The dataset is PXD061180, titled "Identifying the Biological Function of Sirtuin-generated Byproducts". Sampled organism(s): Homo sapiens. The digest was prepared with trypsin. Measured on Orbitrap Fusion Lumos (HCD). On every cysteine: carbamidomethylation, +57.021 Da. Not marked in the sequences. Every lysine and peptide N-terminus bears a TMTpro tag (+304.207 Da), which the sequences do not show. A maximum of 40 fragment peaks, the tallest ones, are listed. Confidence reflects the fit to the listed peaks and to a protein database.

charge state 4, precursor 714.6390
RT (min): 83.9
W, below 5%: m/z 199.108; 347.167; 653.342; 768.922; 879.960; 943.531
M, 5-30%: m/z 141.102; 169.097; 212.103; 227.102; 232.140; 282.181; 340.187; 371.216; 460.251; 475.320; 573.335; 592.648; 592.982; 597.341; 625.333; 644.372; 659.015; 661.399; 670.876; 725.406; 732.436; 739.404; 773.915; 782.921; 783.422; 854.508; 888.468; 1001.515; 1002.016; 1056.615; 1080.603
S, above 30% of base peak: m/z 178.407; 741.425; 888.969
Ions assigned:
m/z 141.10: int. AP-CO
m/z 169.10: int. AP
m/z 199.11: int. PE-CO
m/z 212.10: int. PN
m/z 227.10: int. PE
m/z 232.14: y2
m/z 282.18: int. IPA
m/z 340.19: int. PEI
m/z 347.17: y3
m/z 371.22: y7 2+
m/z 460.25: y4
m/z 475.32: b2
m/z 573.34: y5
m/z 592.65: b13 3+
m/z 592.98: b13 3+ isotope
m/z 597.34: b8 2+
m/z 644.37: y6
m/z 661.40: b3
m/z 670.88: b9 2+
m/z 732.44: b4
m/z 739.40: b10 2+
m/z 741.43: y7
m/z 773.92: b11-H2O 2+
m/z 782.92: b11 2+
m/z 783.42: b11 2+ isotope
m/z 854.51: y8
m/z 879.96: b13-NH3 2+
m/z 888.47: b13 2+
m/z 888.97: b13 2+ isotope
m/z 943.53: b6
m/z 1001.52: b15 2+
m/z 1002.02: b15 2+ isotope
m/z 1056.62: b7
m/z 1080.60: y10
Top hit: GLWAPNLHFHSPNPEIPALLDGR, probability 99%
Monoisotopic mass: 2854.5203 Da
Share of listed intensity explained: 89%
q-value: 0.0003
From protein: Fatty acid synthase (FASN, P49327)
Location: 351-373
Order not fixed by the main ion series: G1-L2, P5-N6, P12-N13, P14-E15, G22-R23